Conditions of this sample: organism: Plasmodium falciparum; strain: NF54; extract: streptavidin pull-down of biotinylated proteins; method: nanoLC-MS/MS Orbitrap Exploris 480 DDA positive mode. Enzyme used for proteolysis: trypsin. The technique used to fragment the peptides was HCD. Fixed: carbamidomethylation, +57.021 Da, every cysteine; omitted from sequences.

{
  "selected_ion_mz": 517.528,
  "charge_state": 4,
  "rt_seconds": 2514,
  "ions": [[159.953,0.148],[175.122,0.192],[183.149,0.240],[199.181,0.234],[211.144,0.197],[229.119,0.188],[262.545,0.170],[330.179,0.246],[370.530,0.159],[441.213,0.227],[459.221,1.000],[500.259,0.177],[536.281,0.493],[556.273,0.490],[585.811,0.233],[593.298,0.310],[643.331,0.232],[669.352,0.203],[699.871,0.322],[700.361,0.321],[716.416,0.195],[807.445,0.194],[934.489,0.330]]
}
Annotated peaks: y5 = 593.298, y8 +DLI = 934.489, y9^2 +H = 536.281, y10^2 +V = 585.811, y11^2 +D = 643.331, y12^2 +I = 699.871, b4 = 330.179, b5 +E = 459.221, b6 +P = 556.273, b7 +L = 669.352, b5-18 = 441.213, internal PL-28 = 183.149, internal PL = 211.144, internal ID = 229.119
Sequence: KGSGEPLIDVHDLISDMIK
Match probability: 0.99
Runners-up: -
Monoisotopic mass: 2066.0718 Da | Intensity explained: 72%